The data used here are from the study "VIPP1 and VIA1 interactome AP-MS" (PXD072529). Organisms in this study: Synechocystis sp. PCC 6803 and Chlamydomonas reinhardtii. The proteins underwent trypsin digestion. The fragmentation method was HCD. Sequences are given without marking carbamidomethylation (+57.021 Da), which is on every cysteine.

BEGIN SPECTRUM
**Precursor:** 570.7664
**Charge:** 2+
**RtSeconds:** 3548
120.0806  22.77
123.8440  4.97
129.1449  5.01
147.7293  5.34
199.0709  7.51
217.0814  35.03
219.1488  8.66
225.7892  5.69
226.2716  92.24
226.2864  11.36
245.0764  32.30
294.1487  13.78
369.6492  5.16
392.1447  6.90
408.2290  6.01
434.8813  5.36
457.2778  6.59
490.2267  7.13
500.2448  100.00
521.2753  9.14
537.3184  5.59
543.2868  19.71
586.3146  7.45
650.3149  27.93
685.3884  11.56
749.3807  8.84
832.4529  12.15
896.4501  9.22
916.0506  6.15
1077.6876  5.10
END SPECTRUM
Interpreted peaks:
- immonium F, 120.0806
- a2+, 217.0814
- b2+, 245.0764
- y2+, 294.1487
- b3+, 392.1447
- y4-CH4SO+, 457.2778
- internal FVEN, 490.2267
- y4+, 521.2753
- y5-CH4SO+, 586.3146
- y5+, 650.3149
- y6-CH4SO+, 685.3884
- y6+, 749.3807
- y7-CH4SO+, 832.4529
- y7+, 896.4501
Assignment: DEFVENIM(ox)K [0.99]
Formula: C49H77N11O18S
Monoisotopic mass: 1139.5169 Da
Mass error: +1.2 ppm
Share of listed intensity explained: 42%
Species: Chlamydomonas reinhardtii